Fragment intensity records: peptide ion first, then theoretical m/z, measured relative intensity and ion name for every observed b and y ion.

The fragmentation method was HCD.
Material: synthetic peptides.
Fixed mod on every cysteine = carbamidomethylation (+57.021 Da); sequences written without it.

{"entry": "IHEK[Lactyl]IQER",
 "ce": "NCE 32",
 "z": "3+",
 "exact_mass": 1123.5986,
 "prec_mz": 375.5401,
 "mz_values": [175.119,216.614,251.150,290.658,304.162,380.193,432.220,506.265,545.304,580.309,693.393,874.463],
 "intensity_values": [499,12,417,132,491,280,999,27,83,615,134,5],
 "ion": ["y1","y3++","b2","b4++","y2","b3","y3","y7++","y4","b4","b5","y6"]}

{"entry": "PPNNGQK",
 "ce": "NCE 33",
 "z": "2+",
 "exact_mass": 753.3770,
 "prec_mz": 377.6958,
 "mz_values": [147.113,195.113,275.171,423.199,446.236],
 "intensity_values": [999,66,519,85,31],
 "ion": ["y1","b2","y2","b4","y4"]}

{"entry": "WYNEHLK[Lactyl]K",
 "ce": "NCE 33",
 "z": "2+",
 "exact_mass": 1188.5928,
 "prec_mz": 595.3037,
 "mz_values": [147.113,347.229,350.150,420.732,460.313,502.264,597.372,726.414,730.294,840.457,843.378,1003.521,1043.495],
 "intensity_values": [746,562,63,107,303,232,390,118,50,999,314,784,162],
 "ion": ["y1","y2","b2","y6++","y3","y7++","y4","y5","b5","y6","b6","y7","b7"]}

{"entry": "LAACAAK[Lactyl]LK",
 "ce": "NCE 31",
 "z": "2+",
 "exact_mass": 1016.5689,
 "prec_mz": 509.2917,
 "mz_values": [147.113,185.128,256.166,260.197,301.697,381.713,460.313,531.350,602.387,762.418],
 "intensity_values": [330,999,100,219,18,6,211,214,414,6],
 "ion": ["y1","b2","b3","y2","y5++","y6++","y3","y4","y5","y6"]}

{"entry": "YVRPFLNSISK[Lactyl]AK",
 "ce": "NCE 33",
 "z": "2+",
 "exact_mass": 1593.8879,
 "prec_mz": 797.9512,
 "mz_values": [147.113,218.150,263.139,418.266,419.240,445.748,489.264,505.298,589.322,618.382,663.361,666.885,689.380,705.414,724.898,776.445,819.457,890.488,932.541,977.520,1090.604,1176.662,1177.636,1332.763,1377.753,1448.790],
 "intensity_values": [708,798,133,472,590,74,264,705,100,79,57,48,73,100,37,214,95,310,51,573,634,999,981,52,498,599],
 "ion": ["y1","y2","b2","y3","b3","b7++","b8++","y4","b10++","y5","b5","y11++","b11++","y6","b12++","b6","y7","b7","y8","b8","b9","y10","b10","y11","b11","b12"]}

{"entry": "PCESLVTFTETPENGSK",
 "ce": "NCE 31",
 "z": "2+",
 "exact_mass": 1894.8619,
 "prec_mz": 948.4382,
 "mz_values": [147.113,234.145,258.091,291.166,387.133,405.209,431.201,474.165,555.259,587.249,631.305,655.317,686.318,732.352,755.375,861.395,962.443,1035.482,1109.511,1210.559,1265.572,1309.627,1422.711,1638.786,1798.816],
 "intensity_values": [622,32,595,29,862,164,33,483,43,741,999,80,212,465,23,386,494,41,167,443,207,463,159,37,55],
 "ion": ["y1","y2","b2","y3","b3","y4","y8++","b4","y10++","b5","y6","y12++","b6","y7","y14++","y8","y9","b9","y10","y11","b11","y12","y13","y15","y16"]}

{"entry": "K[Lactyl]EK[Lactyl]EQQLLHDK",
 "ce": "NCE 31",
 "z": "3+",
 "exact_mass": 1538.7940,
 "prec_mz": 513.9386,
 "mz_values": [147.113,200.103,256.645,262.140,313.187,330.166,377.216,394.195,399.199,458.225,505.767,512.283,514.767,530.282,605.825,625.367,639.838,659.325,670.346,697.352,753.425,787.383,881.484,915.442,1010.527,1028.526],
 "intensity_values": [666,230,120,500,403,833,12,296,999,274,307,773,431,627,229,840,62,514,62,10,272,256,64,165,84,31],
 "ion": ["y1","y3++","y4++","y2","y5++","b2","y6++","b5++","y3","b6++","y8++","y4","b7++","b3","y9++","y5","b9++","b4","y10++","b10++","y6","b5","y7","b6","y8","b7"]}

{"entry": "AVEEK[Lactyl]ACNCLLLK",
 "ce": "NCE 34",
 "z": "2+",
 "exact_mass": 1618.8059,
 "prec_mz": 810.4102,
 "mz_values": [147.113,171.113,260.197,300.155,373.281,429.198,486.365,487.716,629.314,1320.665],
 "intensity_values": [657,999,484,394,336,201,232,249,162,238],
 "ion": ["y1","b2","y2","b3","y3","b4","y4","b8++","b5","y10"]}

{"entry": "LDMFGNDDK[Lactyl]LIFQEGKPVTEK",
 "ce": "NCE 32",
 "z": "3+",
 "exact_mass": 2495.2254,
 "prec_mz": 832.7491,
 "mz_values": [147.113,189.105,229.118,276.155,360.159,377.203,476.271,507.227,508.275,573.324,581.809,611.276,638.351,758.441,793.319,794.951,852.464,887.483,909.978,966.999,995.510,1015.542,1060.522,1069.044,1108.462,1134.564,1162.610,1192.078,1221.546,1275.694,1388.778,1588.895],
 "intensity_values": [324,22,999,51,401,309,105,9,19,784,108,35,27,249,65,39,18,236,121,138,170,84,97,97,31,146,843,22,150,289,104,26],
 "ion": ["y1","y3++","b2","y2","b3","y3","y4","b4","y9++","y5","y10++","b10++","y11++","y7","b7","y13++","y14++","y8","y15++","y16++","y17++","y9","b18++","y18++","b9","y19++","y10","y20++","b10","y11","y12","y13"]}

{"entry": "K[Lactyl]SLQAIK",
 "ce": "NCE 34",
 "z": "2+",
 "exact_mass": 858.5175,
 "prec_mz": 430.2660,
 "mz_values": [147.113,260.197,265.153,288.155,331.234,401.239,459.293,529.298,572.377,600.335,659.409],
 "intensity_values": [702,344,42,233,330,156,404,113,512,88,999],
 "ion": ["y1","y2","b4++","b2","y3","b3","y4","b4","y5","b5","y6"]}

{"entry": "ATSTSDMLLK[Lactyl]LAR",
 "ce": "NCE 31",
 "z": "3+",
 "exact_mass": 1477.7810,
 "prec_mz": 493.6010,
 "mz_values": [173.092,175.119,180.124,246.156,280.182,336.724,359.240,361.172,393.266,448.204,559.356,560.781,563.231,617.323,672.440,694.271,785.524,807.355,916.565,920.439,1031.592,1118.624],
 "intensity_values": [315,568,34,417,157,266,644,17,6,16,999,24,138,29,954,66,235,49,80,48,62,94],
 "ion": ["b2","y1","y3++","y2","y4++","y5++","y3","b4","y6++","b5","y4","b10++","b6","b11++","y5","b7","y6","b8","y7","b9","y8","y9"]}

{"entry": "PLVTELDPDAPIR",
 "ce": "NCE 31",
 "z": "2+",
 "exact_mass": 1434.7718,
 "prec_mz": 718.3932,
 "mz_values": [175.119,211.144,288.203,310.213,334.690,385.256,392.203,411.260,456.293,540.303,571.320,653.387,668.373,768.414,783.400,865.467,896.484,1025.526,1051.531,1126.574,1148.583,1225.642,1338.726],
 "intensity_values": [228,999,15,263,4,51,19,66,454,96,16,13,805,85,193,12,196,138,4,477,4,216,34],
 "ion": ["y1","b2","y2","b3","y6++","y3","y7++","b4","y4","b5","y5","b6","y6","b7","y7","b8","y8","y9","b10","y10","b11","y11","y12"]}

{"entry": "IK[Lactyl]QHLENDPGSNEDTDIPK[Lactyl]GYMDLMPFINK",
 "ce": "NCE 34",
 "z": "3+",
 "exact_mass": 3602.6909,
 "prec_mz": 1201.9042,
 "mz_values": [147.113,261.156,261.158,314.207,374.240,579.325,618.361,692.409,749.401,813.407,821.452,935.495,1050.521,1328.638,1625.807,1865.815,1978.899],
 "intensity_values": [205,394,394,123,182,158,999,244,134,465,141,270,823,216,414,170,148],
 "ion": ["y1","y2","y4++","b2","y3","b4","y5","b5","y6","y13++","b6","b7","b8","y11","y13","b16","b17"]}